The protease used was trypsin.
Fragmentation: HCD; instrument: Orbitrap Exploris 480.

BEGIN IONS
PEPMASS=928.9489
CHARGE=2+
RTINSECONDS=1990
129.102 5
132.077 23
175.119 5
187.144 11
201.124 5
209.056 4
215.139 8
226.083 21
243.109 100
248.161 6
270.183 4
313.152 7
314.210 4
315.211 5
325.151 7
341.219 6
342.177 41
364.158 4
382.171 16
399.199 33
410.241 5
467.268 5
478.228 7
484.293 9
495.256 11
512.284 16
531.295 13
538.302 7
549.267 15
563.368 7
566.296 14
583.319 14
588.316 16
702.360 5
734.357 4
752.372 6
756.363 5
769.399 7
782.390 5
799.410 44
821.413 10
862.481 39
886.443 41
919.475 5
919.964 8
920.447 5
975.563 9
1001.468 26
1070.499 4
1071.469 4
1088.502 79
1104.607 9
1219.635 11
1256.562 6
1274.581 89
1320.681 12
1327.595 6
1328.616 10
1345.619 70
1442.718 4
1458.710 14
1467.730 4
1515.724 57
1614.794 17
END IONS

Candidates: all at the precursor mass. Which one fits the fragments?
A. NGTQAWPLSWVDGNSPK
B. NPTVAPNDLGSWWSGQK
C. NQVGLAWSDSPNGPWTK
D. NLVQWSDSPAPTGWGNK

(C)
Matching b and y ions: 0 for A, 1 for B, 19 for C and 0 for D.

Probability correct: 0.99
Peak labels:
248.161	y2
531.295	y4
588.316	y5
702.360	y6
799.410	y7
886.443	y8
1001.468	y9
1088.502	y10
1274.581	y11
1345.619	y12
1458.710	y13
1515.724	y14
1614.794	y15
243.109	b2
342.177	b3
399.199	b4
512.284	b5
583.319	b6
769.399	b7
129.102	y1-H2O
782.390	y7-NH3
1070.499	y10-H2O
1071.469	y10-NH3
1256.562	y11-H2O
226.083	b2-NH3
325.151	b3-NH3
382.171	b4-NH3
495.256	b5-NH3
566.296	b6-NH3
752.372	b7-NH3
270.183	int VGL
341.219	int VGLA